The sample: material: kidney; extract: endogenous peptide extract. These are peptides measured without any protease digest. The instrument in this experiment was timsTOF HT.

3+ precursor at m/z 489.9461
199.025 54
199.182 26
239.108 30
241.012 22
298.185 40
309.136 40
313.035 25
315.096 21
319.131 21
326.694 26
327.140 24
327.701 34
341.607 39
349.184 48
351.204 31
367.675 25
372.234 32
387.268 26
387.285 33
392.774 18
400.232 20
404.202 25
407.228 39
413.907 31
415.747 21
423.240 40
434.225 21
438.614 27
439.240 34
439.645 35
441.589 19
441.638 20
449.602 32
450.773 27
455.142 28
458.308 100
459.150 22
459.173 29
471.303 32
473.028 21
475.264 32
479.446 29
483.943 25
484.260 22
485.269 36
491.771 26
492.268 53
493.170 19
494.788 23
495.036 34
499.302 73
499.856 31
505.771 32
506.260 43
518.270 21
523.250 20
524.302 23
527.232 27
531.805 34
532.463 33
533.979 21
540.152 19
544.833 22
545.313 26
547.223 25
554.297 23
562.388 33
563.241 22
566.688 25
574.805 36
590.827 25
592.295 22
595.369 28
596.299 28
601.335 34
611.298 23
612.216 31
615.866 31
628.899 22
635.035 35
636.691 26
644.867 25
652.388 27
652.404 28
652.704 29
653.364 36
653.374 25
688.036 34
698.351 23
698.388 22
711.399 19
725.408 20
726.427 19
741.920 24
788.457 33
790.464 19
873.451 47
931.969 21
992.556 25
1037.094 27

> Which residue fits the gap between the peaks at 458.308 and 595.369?
The observed gap, 137.061, agrees with the residue mass of histidine (H), 137.059.

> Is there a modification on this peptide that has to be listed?
No, none.

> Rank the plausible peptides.
#1 SGRVVPGYGHAVLR (0.99)

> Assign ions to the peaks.
y4	458.31
b5	499.30
b9	873.45
y5++	298.19
y9++	485.27
b10++	505.77
a4	372.23
a5	471.30
y5	595.37
y6	652.39
y3	387.27
y6++	326.69
b7	653.37
p-H2O+++	483.94
p-NH3+++	484.26
b4	400.23